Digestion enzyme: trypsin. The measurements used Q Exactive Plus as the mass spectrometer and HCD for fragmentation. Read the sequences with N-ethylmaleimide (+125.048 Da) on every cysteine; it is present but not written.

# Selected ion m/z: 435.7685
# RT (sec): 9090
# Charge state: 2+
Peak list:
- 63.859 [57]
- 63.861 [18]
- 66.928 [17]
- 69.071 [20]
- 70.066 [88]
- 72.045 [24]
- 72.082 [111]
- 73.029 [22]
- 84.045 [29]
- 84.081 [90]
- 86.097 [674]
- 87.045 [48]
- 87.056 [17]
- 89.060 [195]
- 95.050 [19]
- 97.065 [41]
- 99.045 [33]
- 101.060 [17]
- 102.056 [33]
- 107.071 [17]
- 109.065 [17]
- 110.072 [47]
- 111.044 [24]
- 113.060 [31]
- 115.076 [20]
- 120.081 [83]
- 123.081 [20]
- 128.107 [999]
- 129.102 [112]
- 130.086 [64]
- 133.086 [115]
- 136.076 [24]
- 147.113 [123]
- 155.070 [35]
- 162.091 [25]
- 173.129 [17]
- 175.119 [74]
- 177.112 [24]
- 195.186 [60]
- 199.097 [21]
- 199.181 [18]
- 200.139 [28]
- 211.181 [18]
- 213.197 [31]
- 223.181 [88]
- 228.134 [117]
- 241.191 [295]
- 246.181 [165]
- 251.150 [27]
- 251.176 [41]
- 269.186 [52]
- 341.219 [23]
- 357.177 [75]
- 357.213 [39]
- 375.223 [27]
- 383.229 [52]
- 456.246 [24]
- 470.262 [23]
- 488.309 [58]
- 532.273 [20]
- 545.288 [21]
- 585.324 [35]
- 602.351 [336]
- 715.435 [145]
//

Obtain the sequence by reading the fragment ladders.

The precursor ion (m/z 435.7685, charge 2+) has a neutral mass of 869.522 Da.

y-ion series, C-terminus onward, starting at 19.018 (water plus a proton):
y1 147.113: +128.095 = K
y2 246.181: +99.068 = V
y3 375.223: +129.042 = E
y4 488.309: +113.086 = L/I
y5 602.351: +114.042 = N
y6 715.435: +113.084 = L/I
Subtract the last y ion from the whole peptide (MH+): 155.09 = L/I with the terminal +42.01

b series | from N-terminus | start H+ (1.007):
b ion 269.186: +268.179 = unidentified residues
b ion 383.229: +114.043 = N

The sequence assigned to this spectrum is [Acetyl]-LLNLEVK, and its computed mass is 869.522 Da. The ladders do not distinguish L from I.

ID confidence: fairly confident
Ion assignments:
imm V 72.082
imm E-H2O 84.045
imm K-NH3 84.081
imm L/I 86.097
imm N 87.056
imm E 102.056
a1 128.107
y1-H2O 129.102
y1-NH3 130.086
y1 147.113
LN-CO internal 200.139
LN internal 228.134
a2 241.191
y2 246.181
b2-H2O 251.176
b2 269.186
LNL internal 341.219
NLE internal 357.177
y3-H2O 357.213
y3 375.223
b3 383.229
NLEV internal 456.246
LNLE internal 470.262
y4 488.309
y5-NH3 585.324
y5 602.351
y6 715.435